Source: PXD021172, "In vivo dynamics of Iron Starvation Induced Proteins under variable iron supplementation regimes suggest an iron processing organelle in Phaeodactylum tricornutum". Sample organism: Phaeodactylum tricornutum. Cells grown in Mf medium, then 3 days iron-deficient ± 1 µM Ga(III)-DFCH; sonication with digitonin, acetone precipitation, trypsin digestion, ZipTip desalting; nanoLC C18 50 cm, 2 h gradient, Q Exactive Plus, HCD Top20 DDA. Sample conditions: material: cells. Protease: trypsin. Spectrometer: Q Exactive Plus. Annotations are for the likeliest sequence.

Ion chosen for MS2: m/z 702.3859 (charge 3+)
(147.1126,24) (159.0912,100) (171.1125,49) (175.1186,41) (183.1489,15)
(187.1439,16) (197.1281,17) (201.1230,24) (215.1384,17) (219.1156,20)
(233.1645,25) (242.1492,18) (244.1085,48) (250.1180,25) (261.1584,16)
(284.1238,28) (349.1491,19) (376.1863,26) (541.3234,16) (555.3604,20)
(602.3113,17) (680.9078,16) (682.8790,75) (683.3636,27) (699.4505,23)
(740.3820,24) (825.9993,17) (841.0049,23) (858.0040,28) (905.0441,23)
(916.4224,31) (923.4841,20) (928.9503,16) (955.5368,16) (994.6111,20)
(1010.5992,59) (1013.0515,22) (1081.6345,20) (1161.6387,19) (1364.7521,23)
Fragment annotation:
- y1 +R, 175.12
- y6, 699.45
- y9 +PVD, 1010.60
- y10 +A, 1081.63
- y10++, 541.32
- y13 +PAD, 1364.75
- y13++, 682.88
- b2 +AV, 171.11
- internal-DPA, 284.12
- imm. W, 159.09
Matches:
1. AVIGWVDPADAPVDKP[Oxidation]GLLR (prob. 35%)
2. another sequence or form (prob. 65%)